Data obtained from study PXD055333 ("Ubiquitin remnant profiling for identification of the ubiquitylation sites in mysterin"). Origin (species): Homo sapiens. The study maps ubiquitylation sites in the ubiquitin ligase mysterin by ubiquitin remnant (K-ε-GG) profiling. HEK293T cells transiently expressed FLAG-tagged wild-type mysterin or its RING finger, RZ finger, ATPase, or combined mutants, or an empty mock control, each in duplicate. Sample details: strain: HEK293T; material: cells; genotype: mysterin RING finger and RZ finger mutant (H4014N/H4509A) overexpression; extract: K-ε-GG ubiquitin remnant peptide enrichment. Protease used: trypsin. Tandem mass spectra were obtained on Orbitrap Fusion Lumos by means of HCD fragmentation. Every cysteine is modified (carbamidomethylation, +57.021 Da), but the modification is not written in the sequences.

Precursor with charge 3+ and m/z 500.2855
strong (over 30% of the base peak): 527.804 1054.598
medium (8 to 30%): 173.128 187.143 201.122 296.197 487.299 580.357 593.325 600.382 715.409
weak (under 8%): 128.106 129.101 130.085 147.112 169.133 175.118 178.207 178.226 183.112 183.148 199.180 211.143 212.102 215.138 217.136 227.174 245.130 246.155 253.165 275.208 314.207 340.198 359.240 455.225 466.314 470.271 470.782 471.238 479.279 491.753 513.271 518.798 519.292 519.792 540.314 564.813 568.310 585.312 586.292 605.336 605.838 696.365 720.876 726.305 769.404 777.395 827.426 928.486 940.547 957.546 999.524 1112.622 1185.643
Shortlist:
1. VTIMPK[+114.0429]DIQLAR (prob. 99%)
Mods: a diglycine remnant of ubiquitin on K6
Calculated mass: 1497.8337 Da
Precursor error: +0.6 ppm
Explained intensity: 73%
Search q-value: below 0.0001
Order taken from the database: V1-T2
Fragment assignments: 173.13 = a2, 175.12 = y1, 183.11 = b2-H2O, 187.14 = internal TI-CO, 201.12 = b2, 215.14 = internal TI, 217.14 = internal IM-CO, 245.13 = internal IM, 246.16 = y2, 296.20 = b3-H2O, 314.21 = b3, 340.20 = internal PK[+114.0429], 359.24 = y3, 455.23 = internal PK[+114.0429]D, 470.27 = y4-NH3, 471.24 = internal MPK[+114.0429], 479.28 = y7 2+, 487.30 = y4, 518.80 = y8-H2O 2+, 519.29 = y8-NH3 2+, 519.79 = y8-NH3 2+ isotope, 527.80 = y8 2+, 568.31 = internal PK[+114.0429]DI, 593.33 = y9 2+, 600.38 = y5, 696.37 = internal PK[+114.0429]DIQ, 715.41 = y6, 957.55 = y7, 1054.60 = y8, 1185.64 = y9